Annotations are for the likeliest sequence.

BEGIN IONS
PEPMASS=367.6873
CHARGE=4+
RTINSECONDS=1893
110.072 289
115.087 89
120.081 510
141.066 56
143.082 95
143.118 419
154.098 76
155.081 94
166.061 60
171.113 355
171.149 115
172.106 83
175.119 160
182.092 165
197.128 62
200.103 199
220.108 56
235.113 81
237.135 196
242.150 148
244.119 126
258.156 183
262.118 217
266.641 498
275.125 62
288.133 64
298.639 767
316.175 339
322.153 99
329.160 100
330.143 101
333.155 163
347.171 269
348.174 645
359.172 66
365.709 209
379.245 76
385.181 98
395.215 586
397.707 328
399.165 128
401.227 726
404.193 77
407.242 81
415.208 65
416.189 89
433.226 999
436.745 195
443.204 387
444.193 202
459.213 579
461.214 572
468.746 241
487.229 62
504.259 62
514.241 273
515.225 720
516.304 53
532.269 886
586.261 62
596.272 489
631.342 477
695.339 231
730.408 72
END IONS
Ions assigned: 175.119 y1, 322.153 y2, 459.213 y3, 596.272 y4, 298.639 y4 2+, 695.339 y5, 348.174 y5 2+, 397.707 y6 2+, 433.226 y7 2+, 468.746 y8 2+, 504.259 y9 2+, 200.103 b2, 347.171 b3, 461.214 b4, 258.156 y2-CH4SO, 395.215 y3-CH4SO, 532.269 y4-CH4SO, 266.641 y4-CH4SO 2+, 631.342 y5-CH4SO, 316.175 y5-CH4SO 2+, 730.408 y6-CH4SO, 365.709 y6-CH4SO 2+, 401.227 y7-CH4SO 2+, 436.745 y8-CH4SO 2+, 182.092 b2-H2O, 329.160 b3-H2O, 330.143 b3-NH3, 443.204 b4-H2O, 514.241 b5-H2O, 515.225 b5-NH3, 586.261 b6-NH3, 172.106 a2, 115.087 internal-AA-CO, 143.082 internal-AA, 143.118 internal-AV-CO, 171.113 internal-AV, 237.135 internal-VH, 242.150 internal-AAV, 262.118 internal-FN, 275.125 internal-HH, 333.155 internal-AFN, 404.193 internal-AFNA, 407.242 internal-AVVH, 110.072 H immonium, 120.081 F immonium
Possible identities: {"QAFNAAAVVHHM(+15.99)R": "99%"}
Modified residues: oxidation on M12 | Molecular formula: C63H98N22O17S | Calculated mass: 1466.7201 Da | Mass error: -0.0 ppm | Bond coverage: 11 of 12 | Precursor neutral mass: 1466.720 Da | Order not fixed by the main ion series: Q1-A2

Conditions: Taxonomy: Homo sapiens. For digestion, trypsin was used. Precursors were fragmented using HCD.